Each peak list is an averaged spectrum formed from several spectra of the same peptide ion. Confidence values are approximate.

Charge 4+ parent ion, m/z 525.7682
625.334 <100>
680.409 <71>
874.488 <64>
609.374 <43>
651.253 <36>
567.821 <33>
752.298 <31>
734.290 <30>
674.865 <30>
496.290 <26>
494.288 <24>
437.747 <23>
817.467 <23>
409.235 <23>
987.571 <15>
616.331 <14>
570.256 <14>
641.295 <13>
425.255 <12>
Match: YGLSDDTVDFIGHALALHR
ID confidence: secure
PTMs: none
Monoisotopic mass: 2099.0436 Da
Annotation:
- y3, 425.255
- y4, 496.290
- y5, 609.374
- y6, 680.409
- y7, 817.467
- y7 2+, 409.235
- y8, 874.488
- y8 2+, 437.747
- y9, 987.571
- y9 2+, 494.288
- y10 2+, 567.821
- y11 2+, 625.334
- y12 2+, 674.865
- b6, 651.253
- b7, 752.298
- y11-H2O 2+, 616.331
- b7-H2O, 734.290

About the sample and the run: Species: Zea mays. The method of fragmentation was CID.